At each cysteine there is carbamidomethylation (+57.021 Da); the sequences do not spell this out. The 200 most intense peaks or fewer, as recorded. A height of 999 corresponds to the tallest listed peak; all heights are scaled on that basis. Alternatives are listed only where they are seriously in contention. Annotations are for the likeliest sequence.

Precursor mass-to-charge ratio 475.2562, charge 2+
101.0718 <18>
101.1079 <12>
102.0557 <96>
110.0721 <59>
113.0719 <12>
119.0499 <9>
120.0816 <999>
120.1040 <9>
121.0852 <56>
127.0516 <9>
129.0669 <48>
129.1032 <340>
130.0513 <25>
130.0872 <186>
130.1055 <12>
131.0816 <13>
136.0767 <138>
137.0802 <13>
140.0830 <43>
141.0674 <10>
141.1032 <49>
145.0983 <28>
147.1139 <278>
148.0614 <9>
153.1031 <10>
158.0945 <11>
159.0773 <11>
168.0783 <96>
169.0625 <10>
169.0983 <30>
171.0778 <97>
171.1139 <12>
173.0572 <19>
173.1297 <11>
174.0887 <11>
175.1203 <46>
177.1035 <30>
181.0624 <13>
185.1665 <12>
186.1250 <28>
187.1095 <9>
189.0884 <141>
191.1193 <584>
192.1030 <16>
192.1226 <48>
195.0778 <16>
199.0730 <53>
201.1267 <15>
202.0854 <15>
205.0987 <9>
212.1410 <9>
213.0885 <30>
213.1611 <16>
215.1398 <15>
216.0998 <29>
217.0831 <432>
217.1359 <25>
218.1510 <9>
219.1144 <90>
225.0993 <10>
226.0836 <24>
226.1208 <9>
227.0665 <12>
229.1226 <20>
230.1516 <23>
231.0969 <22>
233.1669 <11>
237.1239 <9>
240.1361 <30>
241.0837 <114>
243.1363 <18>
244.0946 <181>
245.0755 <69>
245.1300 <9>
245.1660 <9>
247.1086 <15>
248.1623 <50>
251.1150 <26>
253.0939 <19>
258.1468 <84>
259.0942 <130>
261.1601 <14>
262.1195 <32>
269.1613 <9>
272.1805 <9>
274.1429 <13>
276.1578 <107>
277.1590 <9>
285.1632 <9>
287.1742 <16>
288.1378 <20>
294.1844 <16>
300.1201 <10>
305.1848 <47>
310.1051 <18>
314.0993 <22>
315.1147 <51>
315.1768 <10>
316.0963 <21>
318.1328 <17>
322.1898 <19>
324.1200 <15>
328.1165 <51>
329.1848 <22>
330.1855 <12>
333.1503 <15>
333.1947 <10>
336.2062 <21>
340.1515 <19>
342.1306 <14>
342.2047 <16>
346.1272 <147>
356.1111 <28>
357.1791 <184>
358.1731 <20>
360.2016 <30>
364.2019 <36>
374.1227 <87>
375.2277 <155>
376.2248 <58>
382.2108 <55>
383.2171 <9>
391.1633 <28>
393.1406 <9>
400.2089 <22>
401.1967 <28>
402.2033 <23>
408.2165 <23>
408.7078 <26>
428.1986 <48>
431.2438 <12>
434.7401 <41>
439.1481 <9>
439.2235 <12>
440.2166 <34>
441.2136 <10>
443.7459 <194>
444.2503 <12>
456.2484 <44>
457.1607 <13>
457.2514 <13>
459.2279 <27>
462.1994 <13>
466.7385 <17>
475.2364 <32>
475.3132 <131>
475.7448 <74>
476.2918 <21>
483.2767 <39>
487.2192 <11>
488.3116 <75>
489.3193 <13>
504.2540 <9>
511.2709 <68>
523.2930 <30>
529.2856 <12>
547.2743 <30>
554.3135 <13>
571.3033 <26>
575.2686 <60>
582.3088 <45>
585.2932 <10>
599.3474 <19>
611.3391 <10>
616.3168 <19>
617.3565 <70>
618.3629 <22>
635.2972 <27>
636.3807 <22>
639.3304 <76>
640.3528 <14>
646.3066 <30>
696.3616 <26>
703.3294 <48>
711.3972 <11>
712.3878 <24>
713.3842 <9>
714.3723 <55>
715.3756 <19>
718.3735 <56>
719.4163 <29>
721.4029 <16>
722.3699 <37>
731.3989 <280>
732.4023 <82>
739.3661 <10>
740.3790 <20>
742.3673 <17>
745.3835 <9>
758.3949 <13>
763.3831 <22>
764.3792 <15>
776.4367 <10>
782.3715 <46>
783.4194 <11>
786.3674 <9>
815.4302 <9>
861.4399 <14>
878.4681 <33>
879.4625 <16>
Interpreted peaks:
147.11 y1
276.16 y2
375.23 y3
488.31 y4
617.36 y5
731.40 y6
878.47 y7
219.11 b2
462.20 b4
129.10 y1-H2O
130.09 y1-NH3
258.15 y2-H2O
599.35 y5-H2O
714.37 y6-NH3
861.44 y7-NH3
786.37 b7-NH3
191.12 a2
466.74 parent-NH3++
342.20 internal-EIV
357.18 internal-NEI
391.16 internal-FNE
456.25 internal-NEIV
101.11 Imm-K
102.06 Imm-E
120.08 Imm-F
121.09 Imm-F isotope
130.11 y1-H2O isotope
192.12 a2 isotope
277.16 y2 isotope
457.25 internal-NEIV isotope
489.32 y4 isotope
618.36 y5 isotope
715.38 y6-NH3 isotope
732.40 y6 isotope
Interpretation: AFNEIVEK
Match probability: 99%
Monoisotopic mass: 948.4916 Da; Explained intensity: 43%; Bonds covered: 7 of 7; Taxon: Bombyx mori; Observed mass: 948.498 Da; Order not fixed by the main ion series: none

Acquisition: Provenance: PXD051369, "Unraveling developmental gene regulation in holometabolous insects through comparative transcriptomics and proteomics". Taxonomy: Bombyx mori. Sample conditions: material: whole animal; time: egg, freshly laid (white); stage: egg. The proteins were cleaved with trypsin. These are HCD spectra acquired on Orbitrap Exploris 480.